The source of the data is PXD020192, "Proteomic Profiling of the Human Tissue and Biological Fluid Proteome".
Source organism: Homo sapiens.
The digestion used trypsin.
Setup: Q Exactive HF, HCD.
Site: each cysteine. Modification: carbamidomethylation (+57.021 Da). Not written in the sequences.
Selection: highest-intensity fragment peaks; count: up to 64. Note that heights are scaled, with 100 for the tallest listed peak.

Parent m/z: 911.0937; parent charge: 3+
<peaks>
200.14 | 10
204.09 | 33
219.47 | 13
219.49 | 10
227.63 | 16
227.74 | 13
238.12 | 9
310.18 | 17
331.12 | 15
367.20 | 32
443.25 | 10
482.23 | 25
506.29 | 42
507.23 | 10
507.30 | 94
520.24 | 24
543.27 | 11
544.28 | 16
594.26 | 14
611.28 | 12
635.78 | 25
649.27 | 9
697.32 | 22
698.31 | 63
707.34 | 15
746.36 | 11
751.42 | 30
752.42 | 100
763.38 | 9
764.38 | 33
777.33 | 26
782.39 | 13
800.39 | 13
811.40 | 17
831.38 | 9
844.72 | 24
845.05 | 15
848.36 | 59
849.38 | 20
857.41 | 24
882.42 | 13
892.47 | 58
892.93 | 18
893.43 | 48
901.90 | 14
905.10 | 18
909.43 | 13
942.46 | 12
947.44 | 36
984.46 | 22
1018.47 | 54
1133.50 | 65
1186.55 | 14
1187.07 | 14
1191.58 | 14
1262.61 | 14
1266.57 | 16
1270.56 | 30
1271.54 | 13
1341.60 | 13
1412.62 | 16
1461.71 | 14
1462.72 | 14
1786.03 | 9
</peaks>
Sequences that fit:
#1 AKCFEKNEAIQAAHDAVAQEGQCR: 99%
Modifications: only the fixed ones
Chemical formula: C112H179N37O39S2
Precursor mass error: -0.4 ppm
Taxon: Homo sapiens
Precursor neutral mass: 2730.259 Da
Order taken from the database: A1-K2, F4-K6, N7-I10, G21-R24
Fragment ions: y4 520.24, y5 649.27, y6 777.33, y7 848.36, y8 947.44, y9 1018.47, y10 1133.50, y11 1270.56, y11++ 635.78, y12 1341.60, y13 1412.62, y18++ 984.46, y21++ 1186.55, y22++ 1266.57, b2 200.14, b6 764.38, b10 1191.58, b13 1461.71, b15++ 857.41, b16++ 892.93, b17++ 942.46, y13-NH3++ 698.31, b6-H2O 746.36, prec-H2O+++ 905.10, b13 isotope 1462.72